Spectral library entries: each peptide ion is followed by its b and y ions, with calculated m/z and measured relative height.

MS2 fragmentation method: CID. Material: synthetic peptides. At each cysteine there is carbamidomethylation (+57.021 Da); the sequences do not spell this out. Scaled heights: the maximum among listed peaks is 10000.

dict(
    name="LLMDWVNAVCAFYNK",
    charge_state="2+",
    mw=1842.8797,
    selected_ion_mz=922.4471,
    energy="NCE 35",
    mzs=[261.16, 358.22, 424.22, 451.22, 473.24, 571.29, 593.29, 642.32, 659.32, 686.33, 743.84, 758.39, 802.36, 809.36, 865.91, 872.43, 901.42, 943.47, 972.46, 1042.54, 1086.50, 1185.57, 1202.57, 1273.61, 1371.65, 1420.68, 1486.68, 1583.74, 1617.72, 1697.78],
    intensities=[203, 108, 2861, 50, 801, 2585, 16, 2627, 1488, 279, 93, 3306, 9033, 1814, 234, 1002, 4348, 1459, 2883, 3140, 10000, 4788, 898, 1044, 1562, 1946, 1289, 647, 514, 329],
    annotation=["y2", "b3", "y3", "y7(2+)", "b4", "y4", "y10(2+)", "y5", "b5", "y11(2+)", "y12(2+)", "b6", "y6", "y13(2+)", "y14(2+)", "b7", "y7", "b8", "y8", "b9", "y9", "y10", "b10", "b11", "y11", "b12", "y12", "b13", "y13", "b14"]
)

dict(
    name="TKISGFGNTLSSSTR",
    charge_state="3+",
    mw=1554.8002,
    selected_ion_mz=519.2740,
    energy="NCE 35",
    mzs=[172.12, 175.12, 215.64, 230.15, 244.15, 269.14, 276.17, 317.68, 325.68, 343.23, 346.19, 363.20, 376.20, 403.21, 430.27, 433.22, 450.23, 453.74, 461.73, 487.29, 510.28, 537.26, 553.80, 563.78, 597.31, 607.29, 634.36, 640.83, 650.35, 663.84, 691.35, 691.38, 751.39, 805.42, 865.44, 906.47, 922.46, 1019.55, 1106.58, 1126.55],
    intensities=[13, 160, 71, 718, 38, 229, 177, 132, 325, 316, 69, 804, 171, 215, 305, 123, 2089, 1299, 307, 1753, 2411, 10000, 803, 316, 285, 238, 468, 312, 1528, 972, 312, 312, 178, 405, 24, 747, 32, 150, 6, 5],
    annotation=["b3(2+)", "y1", "b4(2+)", "b2", "b5(2+)", "y5(2+)", "y2", "b6(2+)", "y6(2+)", "b3", "b7(2+)", "y3", "y7(2+)", "b8(2+)", "b4", "y8(2+)", "y4", "b9(2+)", "y9(2+)", "b5", "b10(2+)", "y5", "b11(2+)", "y11(2+)", "b12(2+)", "y12(2+)", "b6", "b13(2+)", "y6", "y13(2+)", "b14(2+)", "b7", "y7", "b8", "y8", "b9", "y9", "b10", "b11", "y11"]
)

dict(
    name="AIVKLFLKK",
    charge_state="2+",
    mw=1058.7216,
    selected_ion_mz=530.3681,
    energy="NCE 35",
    mzs=[185.13, 263.19, 268.18, 275.21, 284.20, 324.73, 336.73, 388.29, 393.27, 412.29, 438.31, 457.32, 494.85, 525.38, 535.36, 648.44, 672.44, 776.54, 785.53, 875.61, 913.62, 988.69],
    intensities=[2413, 47, 185, 1270, 1510, 523, 418, 1188, 255, 1205, 10000, 1595, 2286, 983, 540, 5776, 2866, 4424, 6899, 5566, 7480, 22],
    annotation=["b2", "b5(2+)", "y4(2+)", "y2", "b3", "y5(2+)", "b6(2+)", "y3", "b7(2+)", "b4", "y7(2+)", "b8(2+)", "y8(2+)", "b5", "y4", "y5", "b6", "y6", "b7", "y7", "b8", "y8"]
)

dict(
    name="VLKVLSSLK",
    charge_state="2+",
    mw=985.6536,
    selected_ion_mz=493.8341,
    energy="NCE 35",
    mzs=[147.11, 213.16, 220.67, 260.20, 274.18, 277.21, 320.72, 323.71, 341.25, 347.23, 364.24, 387.76, 420.78, 434.26, 440.32, 444.30, 547.34, 553.41, 640.44, 646.41, 727.47, 774.51, 840.56, 887.59],
    intensities=[235, 1156, 3, 176, 12, 15, 9, 48, 687, 414, 22, 10000, 74, 1377, 2032, 3718, 4041, 770, 181, 6626, 260, 6880, 782, 326],
    annotation=["y1", "b2", "b4(2+)", "y2", "y5(2+)", "b5(2+)", "b6(2+)", "y6(2+)", "b3", "y3", "b7(2+)", "y7(2+)", "b8(2+)", "y4", "b4", "y8(2+)", "y5", "b5", "b6", "y6", "b7", "y7", "b8", "y8"]
)

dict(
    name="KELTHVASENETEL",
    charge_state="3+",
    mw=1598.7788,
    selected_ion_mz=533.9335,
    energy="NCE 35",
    mzs=[186.12, 258.14, 261.14, 305.17, 354.71, 362.19, 371.23, 390.22, 472.28, 498.26, 555.28, 605.28, 609.34, 615.29, 619.80, 670.33, 708.40, 734.85, 779.44, 821.35, 866.47, 892.39, 995.52, 1109.56, 1238.60],
    intensities=[2, 8, 156, 11, 20, 94, 3, 33, 9, 78, 91, 11, 16, 6, 527, 1899, 10, 10000, 7, 27, 5, 3, 6, 1, 1],
    annotation=["b3(2+)", "b2", "y2", "b5(2+)", "b6(2+)", "y3", "b3", "b7(2+)", "b4", "b9(2+)", "b10(2+)", "y5", "b5", "y11(2+)", "b11(2+)", "b12(2+)", "b6", "b13(2+)", "b7", "y7", "b8", "y8", "b9", "b10", "b11"]
)

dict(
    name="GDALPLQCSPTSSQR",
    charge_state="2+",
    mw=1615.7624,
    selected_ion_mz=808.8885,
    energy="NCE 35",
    mzs=[244.09, 303.18, 357.18, 390.21, 454.23, 477.24, 525.74, 567.31, 578.29, 582.28, 630.80, 675.34, 687.35, 695.37, 722.86, 762.37, 780.38, 855.40, 922.40, 942.43, 1039.49, 1050.46, 1140.54, 1163.55, 1227.57, 1260.60, 1314.60, 1373.68, 1442.66, 1444.72],
    intensities=[155, 47, 314, 189, 71, 280, 132, 321, 79, 40, 10000, 1044, 1157, 560, 248, 1089, 16, 453, 1627, 328, 40, 1019, 198, 167, 168, 4492, 79, 22, 143, 6],
    annotation=["b3", "y2", "b4", "y3", "b5", "y4", "y9(2+)", "b6", "y5", "y10(2+)", "y11(2+)", "y6", "y12(2+)", "b7", "y13(2+)", "y7", "y14(2+)", "b8", "y8", "b9", "b10", "y9", "b11", "y10", "b12", "y11", "b13", "y12", "b14", "y13"]
)

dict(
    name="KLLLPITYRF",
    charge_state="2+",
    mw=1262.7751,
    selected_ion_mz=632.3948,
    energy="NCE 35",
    mzs=[242.19, 322.19, 350.19, 355.27, 398.72, 455.26, 468.35, 485.25, 549.86, 565.41, 568.35, 586.30, 678.49, 699.38, 779.54, 796.44, 909.52, 942.60, 1022.60, 1098.70, 1135.69],
    intensities=[241, 47, 11, 626, 107, 64, 3118, 167, 312, 66, 33, 276, 119, 182, 160, 10000, 1798, 57, 2505, 11, 1472],
    annotation=["b2", "y2", "y5(2+)", "b3", "y6(2+)", "y7(2+)", "b4", "y3", "b9(2+)", "b5", "y9(2+)", "y4", "b6", "y5", "b7", "y6", "y7", "b8", "y8", "b9", "y9"]
)